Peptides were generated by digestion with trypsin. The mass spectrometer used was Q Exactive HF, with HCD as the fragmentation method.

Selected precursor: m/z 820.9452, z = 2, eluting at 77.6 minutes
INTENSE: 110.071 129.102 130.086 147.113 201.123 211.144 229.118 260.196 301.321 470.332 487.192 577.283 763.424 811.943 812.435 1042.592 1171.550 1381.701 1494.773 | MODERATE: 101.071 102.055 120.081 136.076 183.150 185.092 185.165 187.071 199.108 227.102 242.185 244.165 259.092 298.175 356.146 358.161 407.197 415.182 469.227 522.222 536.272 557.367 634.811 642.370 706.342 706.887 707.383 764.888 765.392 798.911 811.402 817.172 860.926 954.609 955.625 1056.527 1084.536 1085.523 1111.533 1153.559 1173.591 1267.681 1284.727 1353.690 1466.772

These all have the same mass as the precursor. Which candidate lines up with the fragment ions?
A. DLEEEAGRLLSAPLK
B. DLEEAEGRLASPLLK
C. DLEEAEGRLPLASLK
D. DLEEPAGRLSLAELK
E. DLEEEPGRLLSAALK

B fits best. Count the b and y ions that match: 10 for A, 15 for B, 10 for C, 9 for D and 9 for E.

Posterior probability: 99%
Annotation: 147.11 is y1, 260.20 is y2, 470.33 is y4, 557.37 is y5, 954.61 is y9, 642.37 is y12++, 706.89 is y13++, 763.42 is y14++, 229.12 is b2, 358.16 is b3, 1084.54 is b10, 1171.55 is b11, 634.81 is b12++, 1381.70 is b13, 1494.77 is b14, 129.10 is y1-H2O, 130.09 is y1-NH3, 242.19 is y2-H2O, 1153.56 is b11-H2O, 577.28 is b11-H2O++, 201.12 is a2, 1056.53 is a10, 1353.69 is a13, 811.94 is parent-H2O++, 812.44 is parent-NH3++, 183.15 is int. PL-CO, 185.09 is int. SP, 187.07 is int. EG, 211.14 is int. PL, 259.09 is int. EE, 298.18 is int. SPL, 102.06 is imm(E), 707.38 is y13++ 13C